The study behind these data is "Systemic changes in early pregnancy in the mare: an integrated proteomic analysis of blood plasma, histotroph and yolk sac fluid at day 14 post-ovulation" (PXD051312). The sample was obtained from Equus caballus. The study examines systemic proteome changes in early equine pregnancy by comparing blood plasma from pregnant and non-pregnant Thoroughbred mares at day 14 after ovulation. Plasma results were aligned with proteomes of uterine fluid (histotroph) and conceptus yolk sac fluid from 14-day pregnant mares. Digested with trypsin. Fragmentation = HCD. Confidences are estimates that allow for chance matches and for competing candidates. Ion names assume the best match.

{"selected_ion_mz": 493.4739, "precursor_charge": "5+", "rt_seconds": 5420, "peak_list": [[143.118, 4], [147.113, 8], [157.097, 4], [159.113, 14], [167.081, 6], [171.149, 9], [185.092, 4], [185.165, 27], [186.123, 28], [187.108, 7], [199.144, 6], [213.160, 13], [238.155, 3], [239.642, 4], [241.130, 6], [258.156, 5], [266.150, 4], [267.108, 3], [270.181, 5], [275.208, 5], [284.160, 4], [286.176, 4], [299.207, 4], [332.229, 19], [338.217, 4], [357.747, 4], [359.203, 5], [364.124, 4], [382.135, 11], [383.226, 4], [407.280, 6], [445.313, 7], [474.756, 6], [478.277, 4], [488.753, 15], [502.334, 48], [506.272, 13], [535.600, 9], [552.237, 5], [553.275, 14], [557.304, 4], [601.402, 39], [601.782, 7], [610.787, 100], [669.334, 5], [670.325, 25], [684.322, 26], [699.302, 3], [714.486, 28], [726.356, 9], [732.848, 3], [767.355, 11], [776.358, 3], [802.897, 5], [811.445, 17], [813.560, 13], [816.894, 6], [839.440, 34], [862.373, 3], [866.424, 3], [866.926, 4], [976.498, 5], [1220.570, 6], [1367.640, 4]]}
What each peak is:
147.113  y(1) +K
275.208  y(2) +K
332.229  y(3) +G
445.313  y(4) +L
502.334  y(5) +G
601.402  y(6) +V
714.486  y(7) +L
357.747  y(7)^2+
813.560  y(8) +V
407.280  y(8)^2+
258.156  b(2) +TR
359.203  b(3) +T
506.272  b(4) +F
669.334  b(5) +Y
726.356  b(6) +G
839.440  b(7) +L
976.498  b(8) +H
488.753  b(8)^2+
553.275  b(9)^2+ +E
1220.570  b(10) +D
610.787  b(10)^2+
1367.640  b(11) +F
684.322  b(11)^2+
732.848  b(12)^2+ +P
776.358  b(13)^2+ +S
241.130  b(2)-NH3
601.782  b(10)-H2O^2+
767.355  b(13)-H2O^2+
816.894  b(14)-H2O^2+
866.424  b(15)-H2O^2+
866.926  b(15)-NH3^2+
478.277  a(4)
811.445  a(7)
157.097  int. VG
159.113  int. SV-CO
167.081  int. PS-H2O
171.149  int. VV-CO
185.092  int. PS
185.165  int. VL-CO
186.123  int. GK
187.108  int. SV
199.144  int. VV
213.160  int. VL
266.150  int. PSV-H2O
267.108  int. HE
270.181  int. LVG
284.160  int. PSV
286.176  int. SVV
299.207  int. LGK
364.124  int. HED-H2O
382.135  int. HED
383.226  int. PSVV
First choice: TRTFYGLHEDFPSVVLVGLGKK [0.99]
Modified residues: none; Calculated monoisotopic mass: 2462.3322 Da; Share of listed intensity explained: 89%; Cleavages seen: 20 of 21; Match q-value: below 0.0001; Source protein: Cytosol aminopeptidase (LAP3, A0A3Q2HRL1); Position in protein: 109-130; Residues the ladder does not order: T1-R2